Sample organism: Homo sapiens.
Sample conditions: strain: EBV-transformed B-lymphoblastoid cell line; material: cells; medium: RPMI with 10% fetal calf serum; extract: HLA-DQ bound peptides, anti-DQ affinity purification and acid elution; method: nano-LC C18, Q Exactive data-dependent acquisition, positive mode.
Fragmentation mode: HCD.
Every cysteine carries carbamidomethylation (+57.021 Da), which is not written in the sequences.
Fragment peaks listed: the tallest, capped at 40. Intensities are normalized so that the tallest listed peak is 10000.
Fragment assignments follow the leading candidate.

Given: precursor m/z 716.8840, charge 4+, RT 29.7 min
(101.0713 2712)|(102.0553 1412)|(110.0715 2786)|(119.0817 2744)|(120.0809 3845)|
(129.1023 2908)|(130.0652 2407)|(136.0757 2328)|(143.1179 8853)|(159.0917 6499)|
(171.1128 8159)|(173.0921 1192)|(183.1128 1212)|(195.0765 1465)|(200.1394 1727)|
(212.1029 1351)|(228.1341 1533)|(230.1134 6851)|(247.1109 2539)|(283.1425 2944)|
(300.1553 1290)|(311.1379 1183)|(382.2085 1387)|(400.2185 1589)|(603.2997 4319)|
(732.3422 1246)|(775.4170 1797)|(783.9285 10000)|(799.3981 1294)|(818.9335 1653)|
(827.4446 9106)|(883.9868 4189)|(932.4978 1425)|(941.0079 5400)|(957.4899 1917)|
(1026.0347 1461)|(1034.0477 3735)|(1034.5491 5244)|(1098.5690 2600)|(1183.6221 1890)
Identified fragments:
- y(4), 603.2997
- y(5), 732.3422
- y(7), 957.4899
- y(13)^2, 783.9285
- y(14)^2, 827.4446
- y(15)^2, 883.9868
- y(16)^2, 941.0079
- y(17)^2, 1034.0477
- y(20)^2, 1183.6221
- b(2), 171.1128
- b(4), 400.2185
- y(13)-NH3^2, 775.4170
- y(14)-NH3^2, 818.9335
- y(16)-NH3^2, 932.4978
- b(4)-H2O, 382.2085
- a(2), 143.1179
- int AT, 173.0921
- int QV-CO, 200.1394
- int TQ-H2O, 212.1029
- int QV, 228.1341
- int TQ, 230.1134
- int GIE, 300.1553
- imm(Q), 101.0713
- imm(E), 102.0553
- imm(W), 159.0917
- y(17)^2 13C, 1034.5491
Candidate: VATQVGIEWNLSPVGRVTPKEWRNQ
Certainty: 90%
Close rivals: none close
Formula: C128H202N38O37 | Monoisotopic mass: 2863.5093 Da | Intensity explained: 75% | Cleavages seen: 11 of 24 | Protein's organism: Homo sapiens | Order not shown by the fragments: V1-A2, T3-Q4, G6-E8, P13-T18, P19-K20, W22-Q25